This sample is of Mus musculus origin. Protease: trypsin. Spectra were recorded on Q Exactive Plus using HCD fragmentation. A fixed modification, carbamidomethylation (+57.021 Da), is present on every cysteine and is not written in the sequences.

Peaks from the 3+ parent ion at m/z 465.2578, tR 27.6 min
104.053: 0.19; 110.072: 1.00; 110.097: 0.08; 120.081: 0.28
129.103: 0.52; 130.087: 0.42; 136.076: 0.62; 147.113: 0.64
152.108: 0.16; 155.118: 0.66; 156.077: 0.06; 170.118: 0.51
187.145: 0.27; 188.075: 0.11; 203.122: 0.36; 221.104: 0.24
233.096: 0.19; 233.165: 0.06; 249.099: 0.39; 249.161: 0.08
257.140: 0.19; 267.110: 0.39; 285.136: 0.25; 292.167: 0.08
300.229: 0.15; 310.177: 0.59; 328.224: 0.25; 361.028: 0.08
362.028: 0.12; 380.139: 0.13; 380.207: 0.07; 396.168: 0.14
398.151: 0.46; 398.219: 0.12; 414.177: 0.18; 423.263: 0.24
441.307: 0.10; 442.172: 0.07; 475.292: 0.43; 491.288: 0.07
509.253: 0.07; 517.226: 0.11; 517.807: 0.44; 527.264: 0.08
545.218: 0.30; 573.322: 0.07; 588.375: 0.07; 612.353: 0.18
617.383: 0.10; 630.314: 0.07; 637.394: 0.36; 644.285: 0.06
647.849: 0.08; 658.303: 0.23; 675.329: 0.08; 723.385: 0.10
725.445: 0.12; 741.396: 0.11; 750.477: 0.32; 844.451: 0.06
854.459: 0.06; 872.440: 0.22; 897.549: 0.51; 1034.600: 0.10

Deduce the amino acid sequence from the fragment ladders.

The precursor has m/z 465.2578 and charge 3+, which gives a neutral mass of 1392.752 Da.

y fragments, read from the C-terminus, starting with one water and one proton (19.018):
y1 147.113: +128.095 = K
y2 310.177: +163.064 = Y
y3 423.263: +113.086 = L/I
y ion 637.394: +214.131 = tentatively L/I + T, order unknown
y ion 750.477: +113.083 = L/I
y ion 897.549: +147.072 = F
y ion 1034.600: +137.051 = H
Step from the last y ion to MH+: 359.16 = a gap, left open

Putting the steps together: <359.16>HFL<214.131>LYK. This is not a full sequence. I and L are not distinguished.

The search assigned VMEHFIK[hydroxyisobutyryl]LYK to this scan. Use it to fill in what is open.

359.16 = VME (calculated 359.151)
214.131 = K[hydroxyisobutyryl] (calculated 214.132)
The whole peptide comes to 1392.748 Da, against 1392.752 measured.

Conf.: 90%
Identified fragments:
147.113	y1
310.177	y2
423.263	y3
637.394	y4
750.477	y5
897.549	y6
1034.600	y7
517.807	y7++
647.849	y9++
644.285	b5
129.103	y1-H2O
130.087	y1-NH3
292.167	y2-H2O
573.322	y8-H2O++
203.122	a2
249.099	EH-H2O internal
257.140	HF-CO internal
267.110	EH internal
285.136	HF internal
300.229	IK[hydroxyisobutyryl]-CO internal
328.224	IK[hydroxyisobutyryl] internal
380.139	MEH-H2O internal
396.168	EHF-H2O internal
398.151	MEH internal
398.219	HFI internal
414.177	EHF internal
441.307	IK[hydroxyisobutyryl]L internal
475.292	FIK[hydroxyisobutyryl] internal
491.288	K[hydroxyisobutyryl]LY internal
527.264	EHFI internal
545.218	MEHF internal
588.375	FIK[hydroxyisobutyryl]L internal
612.353	HFIK[hydroxyisobutyryl] internal
104.053	imm(M)
110.072	imm(H)
120.081	imm(F)
136.076	imm(Y)